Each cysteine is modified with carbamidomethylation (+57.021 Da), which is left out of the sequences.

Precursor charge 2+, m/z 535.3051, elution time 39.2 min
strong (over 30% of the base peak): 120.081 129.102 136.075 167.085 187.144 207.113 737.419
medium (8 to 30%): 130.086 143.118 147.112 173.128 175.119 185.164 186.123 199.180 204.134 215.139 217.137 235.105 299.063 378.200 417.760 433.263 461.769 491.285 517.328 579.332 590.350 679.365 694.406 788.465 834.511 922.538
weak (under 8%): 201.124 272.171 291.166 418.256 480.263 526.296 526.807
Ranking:
#1 FGKFVLSSGK [99%]
PTMs: none | Elemental formula: C51H80N12O13 | Explained intensity: 51% | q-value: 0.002 | Organism: Homo sapiens | Precursor neutral mass: 1068.596 Da | Specificity: one end was not made by the enzyme | Order taken from the database: none
Annotated peaks:
- imm(F), 120.081
- y1-H2O, 129.102
- y1-NH3, 130.086
- y1, 147.112
- y2-H2O, 186.123
- y2, 204.134
- y3, 291.166
- y4, 378.200
- y8^2+, 433.263
- y9^2+, 461.769
- b4, 480.263
- y5, 491.285
- parent-H2O^2+, 526.296
- b5, 579.332
- y6, 590.350
- y7, 737.419
- y9, 922.538

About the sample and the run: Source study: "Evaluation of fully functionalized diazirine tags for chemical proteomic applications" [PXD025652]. The sample was sourced from Homo sapiens. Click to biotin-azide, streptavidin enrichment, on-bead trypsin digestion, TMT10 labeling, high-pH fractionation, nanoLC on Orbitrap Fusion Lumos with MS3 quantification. The enzyme used for digestion was trypsin. Instrument and fragmentation method: Orbitrap Fusion Lumos, HCD.